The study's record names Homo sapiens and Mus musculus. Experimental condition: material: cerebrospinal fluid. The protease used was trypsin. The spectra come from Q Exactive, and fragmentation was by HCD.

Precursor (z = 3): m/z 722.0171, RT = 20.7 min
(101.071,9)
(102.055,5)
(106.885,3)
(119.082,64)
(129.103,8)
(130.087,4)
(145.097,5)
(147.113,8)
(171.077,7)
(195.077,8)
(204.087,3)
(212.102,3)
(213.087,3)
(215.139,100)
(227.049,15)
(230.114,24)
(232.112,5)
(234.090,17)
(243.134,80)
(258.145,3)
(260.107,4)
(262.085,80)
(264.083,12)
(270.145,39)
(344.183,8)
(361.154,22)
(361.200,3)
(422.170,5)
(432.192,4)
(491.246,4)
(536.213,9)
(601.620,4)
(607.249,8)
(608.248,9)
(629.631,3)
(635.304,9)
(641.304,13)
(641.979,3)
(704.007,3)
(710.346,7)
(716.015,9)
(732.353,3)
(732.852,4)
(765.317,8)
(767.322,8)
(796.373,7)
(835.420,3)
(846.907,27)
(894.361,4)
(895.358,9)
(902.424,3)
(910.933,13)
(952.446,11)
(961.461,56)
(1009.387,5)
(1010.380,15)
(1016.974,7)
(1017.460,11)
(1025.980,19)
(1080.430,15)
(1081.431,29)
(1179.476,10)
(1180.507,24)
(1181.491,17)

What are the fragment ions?
imm(Q) = 101.071 | imm(E) = 102.055 | y(1)-H2O = 129.103 | y(1)-NH3 = 130.087 | y(1) = 147.113 | internal TQ-H2O = 212.102 | a(2) = 215.139 | internal TQ = 230.114 | b(2) = 243.134 | y(2)-H2O = 258.145 | b(3) = 344.183 | y(4) = 491.246 | y(16)+++ = 641.304 | prec-H2O+++ = 716.015 | y(12)++ = 732.353 | y(12)++ M+1 = 732.852 | y(13)++ = 796.373 | y(7) = 835.420 | y(14)++ = 846.907 | y(15)-NH3++ = 902.424 | y(15)++ = 910.933 | y(16)-H2O++ = 952.446 | y(16)++ = 961.461 | y(17)-H2O++ = 1016.974 | y(17)-NH3++ = 1017.460 | y(17)++ = 1025.980

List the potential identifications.
IETQTQEEVRDSKENTEK
Assignment confidence: high
Also possible: none found
Apparently also in the isolation window: TC(cam)VADESAANC(cam)DK, 2+, precursor 720.79. Ions: b(2) = 262.085 | b(3) = 361.154 | y(3) = 422.170 | b(4) = 432.192 | y(4) = 536.213 | y(5) = 607.249 | y(7) = 765.317 | y(8) = 894.361 | y(9) = 1009.387 | y(10) = 1080.430